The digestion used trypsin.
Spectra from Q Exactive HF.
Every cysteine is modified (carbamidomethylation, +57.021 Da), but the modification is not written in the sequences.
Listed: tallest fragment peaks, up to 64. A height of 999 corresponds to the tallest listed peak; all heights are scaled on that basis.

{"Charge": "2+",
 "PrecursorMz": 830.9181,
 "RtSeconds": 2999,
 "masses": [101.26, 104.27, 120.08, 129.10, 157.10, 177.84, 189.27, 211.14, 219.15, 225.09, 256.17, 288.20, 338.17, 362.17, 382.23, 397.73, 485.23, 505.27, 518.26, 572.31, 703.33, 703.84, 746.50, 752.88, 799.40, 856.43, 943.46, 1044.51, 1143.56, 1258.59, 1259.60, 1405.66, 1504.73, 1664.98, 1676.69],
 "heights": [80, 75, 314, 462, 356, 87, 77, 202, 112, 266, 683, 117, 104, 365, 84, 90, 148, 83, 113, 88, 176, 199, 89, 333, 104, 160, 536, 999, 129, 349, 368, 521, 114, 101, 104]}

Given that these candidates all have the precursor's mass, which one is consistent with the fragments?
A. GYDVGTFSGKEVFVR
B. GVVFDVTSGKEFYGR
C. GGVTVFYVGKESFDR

(B)

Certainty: 0.99
Matched peaks: 799.40 -> y6 | 856.43 -> y7 | 943.46 -> y8 | 1044.51 -> y9 | 1143.56 -> y10 | 1258.59 -> y11 | 1405.66 -> y12 | 703.33 -> y12++ | 1504.73 -> y13 | 752.88 -> y13++ | 157.10 -> b2 | 256.17 -> b3 | 518.26 -> b5 | 129.10 -> a2 | 362.17 -> VFD internal | 120.08 -> Imm-F | 703.84 -> y12++ M+1 | 1259.60 -> y11 M+1